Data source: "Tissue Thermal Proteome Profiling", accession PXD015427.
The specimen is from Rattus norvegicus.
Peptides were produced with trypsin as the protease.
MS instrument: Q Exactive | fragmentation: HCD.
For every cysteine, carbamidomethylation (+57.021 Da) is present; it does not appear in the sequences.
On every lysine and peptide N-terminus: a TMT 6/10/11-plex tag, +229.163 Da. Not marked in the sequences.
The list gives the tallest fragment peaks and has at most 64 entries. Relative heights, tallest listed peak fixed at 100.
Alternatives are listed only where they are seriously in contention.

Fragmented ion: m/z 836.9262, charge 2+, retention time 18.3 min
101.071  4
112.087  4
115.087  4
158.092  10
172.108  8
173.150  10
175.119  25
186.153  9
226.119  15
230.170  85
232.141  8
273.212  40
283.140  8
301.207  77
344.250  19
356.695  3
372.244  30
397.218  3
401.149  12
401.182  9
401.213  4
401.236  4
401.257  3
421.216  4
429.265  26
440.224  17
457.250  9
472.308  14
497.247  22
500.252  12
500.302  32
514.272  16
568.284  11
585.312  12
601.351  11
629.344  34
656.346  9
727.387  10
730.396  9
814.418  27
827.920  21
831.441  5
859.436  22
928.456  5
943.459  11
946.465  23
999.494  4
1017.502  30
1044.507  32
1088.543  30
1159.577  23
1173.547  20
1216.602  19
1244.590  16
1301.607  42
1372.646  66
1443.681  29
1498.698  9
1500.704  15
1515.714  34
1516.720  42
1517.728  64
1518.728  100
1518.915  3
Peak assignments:
y1 175.119
y2 232.141
y4 457.250
y5 514.272
y6 585.312
y7 656.346
y8 727.387
y9 814.418
y10 943.459
y11 1044.507
y12 1173.547
y13 1244.590
y14 1301.607
y15 1372.646
b1 301.207
b2 372.244
b3 429.265
b4 500.302
b5 629.344
b6 730.396
b7 859.436
b8 946.465
b9 1017.502
b10 1088.543
b11 1159.577
b12 1216.602
y1-NH3 158.092
y4-NH3 440.224
y5-NH3 497.247
y6-NH3 568.284
b8-H2O 928.456
b9-H2O 999.494
a1 273.212
a2 344.250
a4 472.308
a5 601.351
a7 831.441
parent-H2O++ 827.920
internal-PQ 226.119
internal-GPQ 283.140
immonium Q 101.071
immonium R-NH3 112.087
cleaved tag 230.170
Possible identities:
#1 AAGAETESAAAGPQGR, probability 0.99
Modified residues: only the fixed ones; Elemental formula: C65[13C]4H114N21[15N]O26; Precursor error: -0.0 ppm; Intensity explained: 71%; Cleavages seen: 14 of 15; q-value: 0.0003; Observed mass: 1671.838 Da; Residues the ladder does not order: P13-Q14